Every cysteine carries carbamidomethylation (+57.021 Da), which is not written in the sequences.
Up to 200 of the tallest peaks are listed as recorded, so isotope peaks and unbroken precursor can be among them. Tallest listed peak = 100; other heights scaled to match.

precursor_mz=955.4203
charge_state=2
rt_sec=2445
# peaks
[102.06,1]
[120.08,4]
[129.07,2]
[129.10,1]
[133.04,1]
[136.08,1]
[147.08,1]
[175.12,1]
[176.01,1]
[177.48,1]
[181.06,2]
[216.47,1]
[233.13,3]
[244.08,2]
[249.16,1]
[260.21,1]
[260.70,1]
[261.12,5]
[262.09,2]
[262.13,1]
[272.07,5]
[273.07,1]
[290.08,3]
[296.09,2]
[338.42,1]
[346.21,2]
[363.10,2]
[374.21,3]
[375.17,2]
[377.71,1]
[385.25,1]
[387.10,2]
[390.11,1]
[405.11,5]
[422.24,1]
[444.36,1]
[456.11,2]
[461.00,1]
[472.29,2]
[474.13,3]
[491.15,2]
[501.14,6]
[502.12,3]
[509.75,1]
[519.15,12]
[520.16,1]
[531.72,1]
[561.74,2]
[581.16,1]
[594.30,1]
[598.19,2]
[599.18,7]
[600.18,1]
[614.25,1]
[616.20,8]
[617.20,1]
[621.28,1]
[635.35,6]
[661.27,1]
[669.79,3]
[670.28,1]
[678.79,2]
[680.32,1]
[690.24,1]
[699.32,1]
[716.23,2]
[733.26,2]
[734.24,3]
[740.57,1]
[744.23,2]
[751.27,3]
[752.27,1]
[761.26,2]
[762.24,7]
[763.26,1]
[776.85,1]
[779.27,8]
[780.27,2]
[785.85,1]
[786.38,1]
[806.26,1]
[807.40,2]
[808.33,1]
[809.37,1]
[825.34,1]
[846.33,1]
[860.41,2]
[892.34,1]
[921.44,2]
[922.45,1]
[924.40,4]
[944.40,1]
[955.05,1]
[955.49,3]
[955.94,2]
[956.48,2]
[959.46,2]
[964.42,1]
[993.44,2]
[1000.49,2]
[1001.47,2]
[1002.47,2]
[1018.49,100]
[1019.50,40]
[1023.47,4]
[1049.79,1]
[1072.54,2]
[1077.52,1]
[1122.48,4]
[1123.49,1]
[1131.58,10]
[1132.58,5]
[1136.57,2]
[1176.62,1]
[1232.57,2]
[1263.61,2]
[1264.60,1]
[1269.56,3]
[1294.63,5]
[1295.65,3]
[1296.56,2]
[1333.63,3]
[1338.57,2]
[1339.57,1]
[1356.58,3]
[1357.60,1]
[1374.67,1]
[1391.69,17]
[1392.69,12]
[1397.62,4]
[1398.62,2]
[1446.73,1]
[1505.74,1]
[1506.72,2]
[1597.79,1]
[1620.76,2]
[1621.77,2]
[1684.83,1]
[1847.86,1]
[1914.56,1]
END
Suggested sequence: (ac)-SCDNPYIPNGDYSPLR [almost certain, 99%]
Mods: acetylation on the N-terminus
Chemical formula: C82H120N22O29S
Calculated monoisotopic mass: 1908.8312 Da
Mass error: -2.7 ppm
Explained intensity: 70%
Bonds covered: 12 of 15
Protein: Complement factor H (CFH, P08603)
Residues: 266-281
Species: Homo sapiens
Stretches of unproven order: S1-C2, G10-D11, P14-L15
Ions assigned: y1 175.12 | y3 385.25 | y4 472.29 | y5 635.35 | y7 807.40 | y8 921.44 | y9 1018.49 | y9^2 509.75 | y10 1131.58 | y11 1294.63 | y12 1391.69 | y13 1505.74 | y14 1620.76 | b2 290.08 | b3 405.11 | b4 519.15 | b5 616.20 | b6 779.27 | y9-H2O 1000.49 | y9-NH3 1001.47 | y12-NH3 1374.67 | b2-H2O 272.07 | b3-H2O 387.10 | b4-H2O 501.14 | b4-NH3 502.12 | b5-H2O 598.19 | b5-NH3 599.18 | b6-H2O 761.26 | b6-NH3 762.24 | a1 102.06 | a2 262.09 | a4 491.15 | a6 751.27 | internal-PY-CO 233.13 | internal-PY 261.12 | internal-PYI 374.21 | internal-NPY 375.17 | imm(C(cam)) 133.04 | imm(Y) 136.08 | internal-PY iso1 262.13 | b2-H2O iso1 273.07 | b5-NH3 iso1 600.18 | b5 iso1 617.20 | a6 iso1 752.27 | b6 iso1 780.27 | y8 iso1 922.45 | y9 iso1 1019.50 | y10 iso1 1132.58 | y11 iso1 1295.65 | y12 iso1 1392.69 | y14 iso1 1621.77

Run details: Species sampled: Homo sapiens. Enzymatic digestion was performed using trypsin. Fragmentation method: HCD.